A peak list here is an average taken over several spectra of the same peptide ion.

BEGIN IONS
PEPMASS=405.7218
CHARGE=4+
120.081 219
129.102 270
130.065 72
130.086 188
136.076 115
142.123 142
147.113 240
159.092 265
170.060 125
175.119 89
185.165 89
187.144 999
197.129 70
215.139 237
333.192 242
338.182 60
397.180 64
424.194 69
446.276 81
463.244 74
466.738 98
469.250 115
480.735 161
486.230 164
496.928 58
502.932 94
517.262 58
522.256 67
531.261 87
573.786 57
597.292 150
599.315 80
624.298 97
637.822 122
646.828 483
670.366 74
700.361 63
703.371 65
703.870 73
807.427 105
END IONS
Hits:
1) ITLVDRN[Deamidated]HSHLWK, 0.99
PTMs: deamidation on N7 | Calculated mass: 1618.8580 Da | Order not fixed by the main ion series: D5-N7, S9-H10
Peak identities:
| m/z | ion |
|---|---|
| 129.102 | y1-H2O |
| 130.086 | y1-NH3 |
| 147.113 | y1 |
| 159.092 | immonium W |
| 187.144 | a2 |
| 197.129 | b2-H2O |
| 215.139 | b2 |
| 333.192 | y2 |
| 338.182 | int. SHL |
| 446.276 | y3 |
| 469.250 | y11+++ |
| 486.230 | int. VDRN[Deamidated] |
| 502.932 | y12+++ |
| 597.292 | y9++ |
| 637.822 | y10-H2O++ |
| 646.828 | y10++ |
| 670.366 | y5 |
| 703.371 | y11++ |
| 703.870 | y11++ isotope |
| 807.427 | y6 |

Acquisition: The biological source of the sample is Escherichia coli. How were the ions fragmented? By HCD.